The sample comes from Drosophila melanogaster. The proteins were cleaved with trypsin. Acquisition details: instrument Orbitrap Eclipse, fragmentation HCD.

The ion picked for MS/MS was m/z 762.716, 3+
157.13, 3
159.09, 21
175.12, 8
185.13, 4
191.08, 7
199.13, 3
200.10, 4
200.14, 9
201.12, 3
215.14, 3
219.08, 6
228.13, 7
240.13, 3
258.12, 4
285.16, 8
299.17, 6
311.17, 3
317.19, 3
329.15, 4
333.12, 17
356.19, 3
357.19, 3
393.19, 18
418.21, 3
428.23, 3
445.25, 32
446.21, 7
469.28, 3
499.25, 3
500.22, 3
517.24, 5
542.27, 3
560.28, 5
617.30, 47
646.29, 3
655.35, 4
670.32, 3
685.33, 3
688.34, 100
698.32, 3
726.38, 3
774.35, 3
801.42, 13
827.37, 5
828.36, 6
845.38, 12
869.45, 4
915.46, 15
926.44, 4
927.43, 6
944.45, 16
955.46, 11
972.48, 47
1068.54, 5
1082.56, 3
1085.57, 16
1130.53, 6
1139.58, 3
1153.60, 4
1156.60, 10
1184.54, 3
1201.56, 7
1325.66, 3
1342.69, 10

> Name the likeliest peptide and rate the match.
SMNLAEQAVWALGNIAGDGAAAR [very high, 99%]

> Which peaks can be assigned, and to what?
| m/z | ion |
|---|---|
| 175.12 | y(1) |
| 317.19 | y(3) |
| 445.25 | y(5) |
| 560.28 | y(6) |
| 617.30 | y(7) |
| 688.34 | y(8) |
| 801.42 | y(9) |
| 915.46 | y(10) |
| 972.48 | y(11) |
| 1085.57 | y(12) |
| 1156.60 | y(13) |
| 1342.69 | y(14) |
| 219.08 | b(2) |
| 333.12 | b(3) |
| 446.21 | b(4) |
| 517.24 | b(5) |
| 646.29 | b(6) |
| 774.35 | b(7) |
| 845.38 | b(8) |
| 944.45 | b(9) |
| 1130.53 | b(10) |
| 1201.56 | b(11) |
| 428.23 | y(5)-NH3 |
| 542.27 | y(6)-H2O |
| 670.32 | y(8)-H2O |
| 955.46 | y(11)-NH3 |
| 1068.54 | y(12)-NH3 |
| 1139.58 | y(13)-NH3 |
| 1325.66 | y(14)-NH3 |
| 500.22 | b(5)-NH3 |
| 827.37 | b(8)-H2O |
| 828.36 | b(8)-NH3 |
| 926.44 | b(9)-H2O |
| 927.43 | b(9)-NH3 |
| 1184.54 | b(11)-NH3 |
| 191.08 | a(2) |
| 418.21 | a(4) |
| 157.13 | int LA-CO |
| 185.13 | int LA |
| 200.10 | int QA |
| 200.14 | int NL-CO |
| 228.13 | int NL |
| 258.12 | int WA |
| 285.16 | int LGN |
| 299.17 | int NLA |
| 329.15 | int AEQ |
| 356.19 | int ALGN |
| 357.19 | int AVW |
| 159.09 | Imm-W |

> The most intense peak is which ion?
m/z 688.34 is due to y(8), that is, the last 8 residues (AGDGAAAR), charge 1+.

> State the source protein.
Importin subunit alpha (Pen, P52295), residues 168 to 190.

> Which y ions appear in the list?
y1, y3, y5, y6, y7, y8, y9, y10, y11, y12, y13 and y14.